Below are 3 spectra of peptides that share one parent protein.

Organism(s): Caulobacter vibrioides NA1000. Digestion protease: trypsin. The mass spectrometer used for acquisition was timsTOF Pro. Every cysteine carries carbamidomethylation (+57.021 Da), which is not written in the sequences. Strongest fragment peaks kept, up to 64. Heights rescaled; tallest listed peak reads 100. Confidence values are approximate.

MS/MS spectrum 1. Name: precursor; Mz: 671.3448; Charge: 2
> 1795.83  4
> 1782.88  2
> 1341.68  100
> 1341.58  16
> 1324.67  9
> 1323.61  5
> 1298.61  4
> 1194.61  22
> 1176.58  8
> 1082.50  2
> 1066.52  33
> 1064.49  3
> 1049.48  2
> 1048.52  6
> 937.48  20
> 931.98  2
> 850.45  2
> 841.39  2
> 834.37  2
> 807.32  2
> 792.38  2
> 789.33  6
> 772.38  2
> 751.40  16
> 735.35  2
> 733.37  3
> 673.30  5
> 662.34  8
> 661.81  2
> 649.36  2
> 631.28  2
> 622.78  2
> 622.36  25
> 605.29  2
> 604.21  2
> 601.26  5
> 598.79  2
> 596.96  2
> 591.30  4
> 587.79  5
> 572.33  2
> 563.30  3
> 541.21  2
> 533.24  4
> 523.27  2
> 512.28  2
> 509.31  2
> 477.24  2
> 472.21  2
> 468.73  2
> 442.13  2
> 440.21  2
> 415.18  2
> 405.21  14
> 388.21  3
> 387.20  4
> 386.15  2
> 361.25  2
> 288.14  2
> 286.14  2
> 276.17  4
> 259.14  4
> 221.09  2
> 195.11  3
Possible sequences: {"FKEWEGGFTIK": "99%"}
Peak assignments: 259.14 -> b2-NH3, 276.17 -> b2, 361.25 -> y3, 387.20 -> b3-H2O, 405.21 -> b3, 533.24 -> b9-NH3^2, 563.30 -> a4, 591.30 -> b4, 622.36 -> y6, 662.34 -> parent-H2O^2, 751.40 -> y7, 937.48 -> y8, 1048.52 -> y9-H2O, 1049.48 -> y9-NH3, 1064.49 -> b9-H2O, 1066.52 -> y9, 1082.50 -> b9, 1194.61 -> y10, 1341.68 -> parent

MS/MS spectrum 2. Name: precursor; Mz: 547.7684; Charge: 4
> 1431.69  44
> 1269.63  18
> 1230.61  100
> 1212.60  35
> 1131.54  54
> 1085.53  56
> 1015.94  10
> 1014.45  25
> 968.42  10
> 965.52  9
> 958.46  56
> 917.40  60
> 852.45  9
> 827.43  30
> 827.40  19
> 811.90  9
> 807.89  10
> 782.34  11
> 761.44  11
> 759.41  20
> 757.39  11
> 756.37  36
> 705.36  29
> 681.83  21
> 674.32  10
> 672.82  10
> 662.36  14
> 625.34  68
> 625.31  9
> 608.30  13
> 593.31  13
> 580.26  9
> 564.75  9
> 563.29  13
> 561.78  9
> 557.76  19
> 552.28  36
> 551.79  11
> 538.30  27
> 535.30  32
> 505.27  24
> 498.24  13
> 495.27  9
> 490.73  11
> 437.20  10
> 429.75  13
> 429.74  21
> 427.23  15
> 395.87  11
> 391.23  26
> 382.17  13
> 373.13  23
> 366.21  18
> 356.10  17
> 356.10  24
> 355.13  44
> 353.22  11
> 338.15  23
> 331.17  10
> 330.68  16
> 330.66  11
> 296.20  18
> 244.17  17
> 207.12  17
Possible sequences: {"QEDPKAEHPVVMAMSFFPK": "99%"}
Peak assignments: 244.17 -> y2, 296.20 -> internal PVV, 338.15 -> internal AEH, 355.13 -> b3-H2O, 356.10 -> b3-NH3, 373.13 -> b3, 391.23 -> y3, 427.23 -> internal PVVM, 538.30 -> y4, 557.76 -> b10-NH3^2, 563.29 -> internal PKAEH, 608.30 -> y5-NH3, 625.34 -> y5, 672.82 -> b12-NH3^2, 756.37 -> y6, 827.40 -> y7, 917.40 -> b8-H2O, 958.46 -> y8, 1014.45 -> b9-H2O, 1131.54 -> b10, 1212.60 -> b11-H2O, 1230.61 -> b11

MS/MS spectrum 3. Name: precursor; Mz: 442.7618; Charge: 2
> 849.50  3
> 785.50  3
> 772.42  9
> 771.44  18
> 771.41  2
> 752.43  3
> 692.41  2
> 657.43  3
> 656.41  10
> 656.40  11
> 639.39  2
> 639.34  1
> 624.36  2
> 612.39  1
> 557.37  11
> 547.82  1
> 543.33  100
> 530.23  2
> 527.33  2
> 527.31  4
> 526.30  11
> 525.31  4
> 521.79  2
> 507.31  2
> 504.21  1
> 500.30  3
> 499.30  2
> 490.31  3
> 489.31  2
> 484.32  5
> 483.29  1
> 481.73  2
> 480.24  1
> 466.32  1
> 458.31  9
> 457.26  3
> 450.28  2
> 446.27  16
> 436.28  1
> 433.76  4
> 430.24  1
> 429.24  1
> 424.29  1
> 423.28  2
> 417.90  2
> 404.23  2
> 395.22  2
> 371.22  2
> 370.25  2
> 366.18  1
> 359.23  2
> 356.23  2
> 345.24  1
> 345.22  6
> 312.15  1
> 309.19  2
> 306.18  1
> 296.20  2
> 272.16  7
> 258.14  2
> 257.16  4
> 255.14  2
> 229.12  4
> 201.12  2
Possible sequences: {"IDLPTAVR": "99%"}
Peak assignments: 201.12 -> a2, 229.12 -> b2, 257.16 -> y2-NH3, 272.16 -> y5^2, 345.22 -> y3, 433.76 -> parent-H2O^2, 446.27 -> y4, 525.31 -> y5-H2O, 526.30 -> y5-NH3, 543.33 -> y5, 639.39 -> y6-NH3, 656.41 -> y6, 692.41 -> b7-H2O, 771.44 -> y7

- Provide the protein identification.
  Membrane alanine aminopeptidase (CCNA_01202, A0A0H3C5Y0).

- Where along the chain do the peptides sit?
  FKEWEGGFTIK (141-151), IDLPTAVR (172-179), QEDPKAEHPVVMAMSFFPK (349-367).

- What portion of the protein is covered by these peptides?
  Of the 807 residues in the protein, the peptides cover 38, or 5%.